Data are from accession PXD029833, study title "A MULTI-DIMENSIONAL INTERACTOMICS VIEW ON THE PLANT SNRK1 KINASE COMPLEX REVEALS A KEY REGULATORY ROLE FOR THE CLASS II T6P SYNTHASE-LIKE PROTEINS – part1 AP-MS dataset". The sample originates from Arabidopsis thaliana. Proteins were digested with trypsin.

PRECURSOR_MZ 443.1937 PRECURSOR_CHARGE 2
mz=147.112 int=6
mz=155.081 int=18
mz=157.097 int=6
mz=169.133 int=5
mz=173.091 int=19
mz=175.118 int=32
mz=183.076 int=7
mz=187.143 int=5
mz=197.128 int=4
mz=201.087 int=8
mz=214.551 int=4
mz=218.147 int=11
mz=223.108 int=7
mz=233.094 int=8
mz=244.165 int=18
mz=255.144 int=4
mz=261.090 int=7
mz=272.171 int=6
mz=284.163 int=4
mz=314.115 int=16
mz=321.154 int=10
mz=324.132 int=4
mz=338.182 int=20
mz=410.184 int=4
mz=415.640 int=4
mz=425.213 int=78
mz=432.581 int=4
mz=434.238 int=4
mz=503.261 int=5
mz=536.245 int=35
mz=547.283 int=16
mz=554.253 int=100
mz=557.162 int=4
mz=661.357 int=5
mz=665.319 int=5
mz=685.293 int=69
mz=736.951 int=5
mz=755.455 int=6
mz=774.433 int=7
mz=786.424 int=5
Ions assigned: 175.118 = y1 +R, 338.182 = y2 +Y, 425.213 = y3 +S, 554.253 = y4 +E, 685.293 = y5 +M, 201.087 = b2 +EA, 321.154 = y2-NH3, 536.245 = y4-H2O, 183.076 = b2-H2O, 314.115 = b3-H2O, 173.091 = a2, 233.094 = internal-ME-CO, 261.090 = internal-ME
Call: EAMESYR 99%
Mods: none; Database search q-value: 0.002; Measured neutral mass: 884.373 Da; Stretches of unproven order: E1-A2